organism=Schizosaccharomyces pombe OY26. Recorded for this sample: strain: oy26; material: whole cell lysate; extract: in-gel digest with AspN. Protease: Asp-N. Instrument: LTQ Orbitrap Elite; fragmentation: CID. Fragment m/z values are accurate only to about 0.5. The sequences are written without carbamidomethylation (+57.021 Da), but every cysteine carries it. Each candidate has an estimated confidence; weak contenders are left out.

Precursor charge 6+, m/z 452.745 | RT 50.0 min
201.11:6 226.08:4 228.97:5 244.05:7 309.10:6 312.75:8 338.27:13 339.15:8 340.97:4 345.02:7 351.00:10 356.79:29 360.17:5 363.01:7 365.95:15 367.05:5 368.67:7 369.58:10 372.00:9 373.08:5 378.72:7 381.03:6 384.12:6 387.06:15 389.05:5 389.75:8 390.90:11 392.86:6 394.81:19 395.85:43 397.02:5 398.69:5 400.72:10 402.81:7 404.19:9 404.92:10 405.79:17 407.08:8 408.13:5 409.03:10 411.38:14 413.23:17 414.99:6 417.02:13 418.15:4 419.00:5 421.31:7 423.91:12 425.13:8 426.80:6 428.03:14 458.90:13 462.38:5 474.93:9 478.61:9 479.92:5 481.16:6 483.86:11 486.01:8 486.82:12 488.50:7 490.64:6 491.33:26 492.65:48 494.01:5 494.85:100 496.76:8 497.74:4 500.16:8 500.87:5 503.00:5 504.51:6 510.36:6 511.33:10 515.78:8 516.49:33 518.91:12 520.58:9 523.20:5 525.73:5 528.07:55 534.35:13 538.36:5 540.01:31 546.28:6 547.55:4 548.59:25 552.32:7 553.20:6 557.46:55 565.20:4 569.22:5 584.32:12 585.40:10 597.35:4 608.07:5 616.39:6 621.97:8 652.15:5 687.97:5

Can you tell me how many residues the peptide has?
Residue count: 24.

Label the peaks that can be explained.
y13 3+ at 492.65, y15 3+ at 540.01, b2 at 244.05

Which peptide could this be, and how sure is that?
{"DKTTVRCPHAATAAKMAERITRAR": "99%"}

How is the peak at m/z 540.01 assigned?
m/z 540.01 = y15 3+; the last 15 residues (AATAAKMAERITRAR), charge 3+.